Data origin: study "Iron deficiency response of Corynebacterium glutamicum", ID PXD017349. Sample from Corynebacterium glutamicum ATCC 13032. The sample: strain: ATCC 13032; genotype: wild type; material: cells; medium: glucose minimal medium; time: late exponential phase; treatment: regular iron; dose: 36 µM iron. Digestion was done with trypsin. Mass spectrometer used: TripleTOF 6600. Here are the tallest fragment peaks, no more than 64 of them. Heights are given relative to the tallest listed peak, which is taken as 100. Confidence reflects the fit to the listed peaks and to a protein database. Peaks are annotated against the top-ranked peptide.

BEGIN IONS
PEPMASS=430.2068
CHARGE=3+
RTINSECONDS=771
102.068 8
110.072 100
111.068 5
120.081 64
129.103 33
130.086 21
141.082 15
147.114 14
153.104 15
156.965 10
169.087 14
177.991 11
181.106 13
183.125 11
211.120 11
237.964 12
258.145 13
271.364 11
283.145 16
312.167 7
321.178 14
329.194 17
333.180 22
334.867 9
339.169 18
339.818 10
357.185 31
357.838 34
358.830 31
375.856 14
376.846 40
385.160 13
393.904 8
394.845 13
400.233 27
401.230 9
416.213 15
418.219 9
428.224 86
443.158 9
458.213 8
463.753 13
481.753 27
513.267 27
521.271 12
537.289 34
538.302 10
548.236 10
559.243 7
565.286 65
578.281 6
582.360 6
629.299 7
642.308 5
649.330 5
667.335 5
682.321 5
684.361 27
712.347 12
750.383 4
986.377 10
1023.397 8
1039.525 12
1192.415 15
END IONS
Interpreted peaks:
y1 +K: 147.114
y3 +GE: 333.180
b3 +RAE: 357.185
b4 +A: 428.224
b5 +H: 565.286
b5(2+): 283.145
b6 +F: 712.347
y1-H2O: 129.103
y1-NH3: 130.086
y2-H2O: 258.145
y4-CH4SO: 416.213
y5-CH4SO: 513.267
y8-NH3(2+): 458.213
b2-NH3: 211.120
a3: 329.194
a5: 537.289
immonium H: 110.072
immonium F: 120.081
Candidate sequences: {"RAEAHFPM[Oxidation]GEK": "99%"}
Monoisotopic mass: 1287.6030 Da
Precursor mass error: -3.4 ppm
Bond coverage: 6 of 10
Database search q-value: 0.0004
Protein: Detergent sensitivity rescuer dtsR1 (Cgl0708, Q8NSG7)
Protein positions: 30-40
Organism: Corynebacterium glutamicum
Measured neutral mass: 1287.599 Da
Residues the ladder does not order: R1-E3, P7-M8, G9-E10